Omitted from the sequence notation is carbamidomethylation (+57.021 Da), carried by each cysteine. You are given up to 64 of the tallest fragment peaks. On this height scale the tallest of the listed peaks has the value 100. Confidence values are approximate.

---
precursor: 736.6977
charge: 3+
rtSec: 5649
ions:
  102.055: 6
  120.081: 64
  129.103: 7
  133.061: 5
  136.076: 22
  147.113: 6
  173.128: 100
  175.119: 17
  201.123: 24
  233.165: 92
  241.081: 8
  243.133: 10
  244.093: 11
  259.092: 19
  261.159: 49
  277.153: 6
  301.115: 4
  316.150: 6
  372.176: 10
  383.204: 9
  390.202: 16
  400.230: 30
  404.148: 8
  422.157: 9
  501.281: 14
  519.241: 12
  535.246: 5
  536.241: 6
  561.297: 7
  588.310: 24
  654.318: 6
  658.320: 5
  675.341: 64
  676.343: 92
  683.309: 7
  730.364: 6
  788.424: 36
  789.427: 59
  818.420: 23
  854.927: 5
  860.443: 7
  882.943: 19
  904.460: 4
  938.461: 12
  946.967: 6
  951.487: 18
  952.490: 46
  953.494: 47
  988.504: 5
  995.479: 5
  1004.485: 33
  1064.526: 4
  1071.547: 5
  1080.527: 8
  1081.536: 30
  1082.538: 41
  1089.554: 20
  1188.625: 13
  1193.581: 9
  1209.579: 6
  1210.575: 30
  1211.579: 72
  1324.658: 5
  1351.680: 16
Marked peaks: 147.113 y1, 561.297 y4, 860.443 y7, 988.504 y8, 1089.554 y9, 1188.625 y10, 1351.680 y11, 676.343 y11++, 818.420 y14++, 882.943 y15++, 946.967 y16++, 1004.485 y17++, 201.123 b2, 316.150 b3, 129.103 y1-H2O, 658.320 y5-H2O, 1071.547 y9-H2O, 938.461 y16-NH3++, 995.479 y17-H2O++, 173.128 a2, 301.115 internal-EGN, 102.055 immonium E, 136.076 immonium Y
Candidate sequences: {"SIDQEGNIYVTQALDREEK": "near certain, 99%"}
Molecular formula: C93H150N26O36 | Mass error: +0.3 ppm | Share of listed intensity explained: 32% | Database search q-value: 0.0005 | Taxon: Mus musculus | Precursor neutral mass: 2207.071 Da | Order taken from the database: S1-I2, G6-I8, A13-D15, R16-E18

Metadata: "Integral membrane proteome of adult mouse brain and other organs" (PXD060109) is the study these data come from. Sample species: Mus musculus. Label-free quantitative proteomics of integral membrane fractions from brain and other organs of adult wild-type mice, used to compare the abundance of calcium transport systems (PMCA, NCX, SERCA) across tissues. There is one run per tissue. Recorded for this sample: genotype: wild type; material: intestine; extract: integral membrane fraction (carbonate-extracted); time: adult. The digestion used trypsin.